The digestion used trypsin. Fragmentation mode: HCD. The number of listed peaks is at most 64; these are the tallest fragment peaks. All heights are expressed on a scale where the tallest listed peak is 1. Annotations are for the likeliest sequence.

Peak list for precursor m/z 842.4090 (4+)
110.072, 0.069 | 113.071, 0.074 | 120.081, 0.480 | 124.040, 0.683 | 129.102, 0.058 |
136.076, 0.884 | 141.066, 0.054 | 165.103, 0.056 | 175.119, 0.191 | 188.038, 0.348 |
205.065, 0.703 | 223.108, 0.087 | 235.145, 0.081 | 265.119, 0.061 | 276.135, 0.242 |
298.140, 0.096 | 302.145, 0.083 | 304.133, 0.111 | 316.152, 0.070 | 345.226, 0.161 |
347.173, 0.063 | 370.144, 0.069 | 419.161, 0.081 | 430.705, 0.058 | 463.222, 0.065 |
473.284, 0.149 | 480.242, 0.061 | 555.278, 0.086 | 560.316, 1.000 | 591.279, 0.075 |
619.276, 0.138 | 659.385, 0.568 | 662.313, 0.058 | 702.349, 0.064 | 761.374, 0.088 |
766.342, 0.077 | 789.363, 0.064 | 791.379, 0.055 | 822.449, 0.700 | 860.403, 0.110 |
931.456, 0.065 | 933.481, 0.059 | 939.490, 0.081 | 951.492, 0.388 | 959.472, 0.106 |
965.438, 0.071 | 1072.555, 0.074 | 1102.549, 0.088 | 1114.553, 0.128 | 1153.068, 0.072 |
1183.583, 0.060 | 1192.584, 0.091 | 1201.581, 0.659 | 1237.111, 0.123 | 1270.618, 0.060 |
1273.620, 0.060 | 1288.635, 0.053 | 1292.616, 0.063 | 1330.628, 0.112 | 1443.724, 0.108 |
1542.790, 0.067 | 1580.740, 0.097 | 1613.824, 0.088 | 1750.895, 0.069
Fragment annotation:
immonium H: 110.072
immonium F: 120.081
immonium Y: 136.076
b2-CH4SO: 141.066
y1: 175.119
b2: 205.065
a3: 276.135
int DSL-H2O: 298.140
b3: 304.133
int DSL: 316.152
y3: 345.226
int FQA: 347.173
b4: 419.161
int DSLF: 463.222
y4: 473.284
b6-CH4SO: 555.278
y5: 560.316
a6: 591.279
b6: 619.276
y6: 659.385
b7-CH4SO: 702.349
b7: 766.342
y7: 822.449
y8-H2O: 933.481
y8: 951.492
b9: 965.438
y20++: 1102.549
y9: 1114.553
y21++: 1153.068
y10-H2O: 1183.583
y22-H2O++: 1192.584
y10: 1201.581
y23++: 1237.111
y24-NH3++: 1292.616
y11: 1330.628
y12: 1443.724
y13: 1542.790
y14: 1613.824
y15: 1750.895
Suggested sequence: GM(ox)VDSLFQAPTGTGTHHAVLQ(deam)SYEYVSQGLR
Conf.: 0.98
Alternative assignments: n/a
Molecular formula: C147H224N40O49S
Precursor error: +2.4 ppm
Explained intensity: 76%
Bond coverage: 23 of 30
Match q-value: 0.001